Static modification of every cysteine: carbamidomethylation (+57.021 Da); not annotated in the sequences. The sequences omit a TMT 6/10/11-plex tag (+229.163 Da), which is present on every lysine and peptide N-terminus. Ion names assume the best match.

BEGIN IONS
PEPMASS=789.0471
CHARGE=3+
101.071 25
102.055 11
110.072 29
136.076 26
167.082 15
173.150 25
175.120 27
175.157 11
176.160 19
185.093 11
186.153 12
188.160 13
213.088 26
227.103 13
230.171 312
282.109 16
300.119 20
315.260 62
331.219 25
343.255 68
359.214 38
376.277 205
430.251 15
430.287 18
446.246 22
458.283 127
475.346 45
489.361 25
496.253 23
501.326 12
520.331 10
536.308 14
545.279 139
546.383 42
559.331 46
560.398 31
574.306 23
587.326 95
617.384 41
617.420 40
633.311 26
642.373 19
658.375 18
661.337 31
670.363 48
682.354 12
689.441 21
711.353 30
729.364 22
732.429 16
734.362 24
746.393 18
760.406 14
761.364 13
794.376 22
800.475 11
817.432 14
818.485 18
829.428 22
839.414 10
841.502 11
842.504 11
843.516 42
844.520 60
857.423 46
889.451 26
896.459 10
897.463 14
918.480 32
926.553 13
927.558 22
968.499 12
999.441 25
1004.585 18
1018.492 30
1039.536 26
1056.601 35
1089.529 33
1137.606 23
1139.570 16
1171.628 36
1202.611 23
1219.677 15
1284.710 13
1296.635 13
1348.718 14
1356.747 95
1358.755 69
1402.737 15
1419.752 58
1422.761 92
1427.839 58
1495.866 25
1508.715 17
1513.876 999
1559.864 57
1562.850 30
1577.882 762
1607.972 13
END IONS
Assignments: 175.120 (y1+) | 496.253 (y4+) | 633.311 (y5+) | 746.393 (y6+) | 817.432 (y7+) | 918.480 (y8+) | 1296.635 (y12+) | 1508.715 (y14+) | 430.251 (b2+) | 545.279 (b3+) | 729.364 (b5+) | 857.423 (b6+) | 711.353 (b5-H2O+) | 839.414 (b6-H2O+) | 829.428 (a6+) | 101.071 (immonium Q) | 102.055 (immonium E) | 110.072 (immonium H) | 136.076 (immonium Y) | 230.171 (intact tag)
Candidate sequences:
* AEDPSQPDSAGYTALHYASR (90%)
Modifications: only the fixed ones | Elemental formula: C99[13C]4H154N27[15N]O36 | Calculated monoisotopic mass: 2364.1185 Da | Cleavages seen: 11 of 19 | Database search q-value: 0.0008 | Protein's organism: Homo sapiens

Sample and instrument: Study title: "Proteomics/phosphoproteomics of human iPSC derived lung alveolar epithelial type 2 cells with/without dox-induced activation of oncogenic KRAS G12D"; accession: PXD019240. Organism of origin: Homo sapiens. Proteins were proteolysed with trypsin. The data come from Q Exactive HF-X. Charge deconvolution was applied to those fragments whose charge was readable.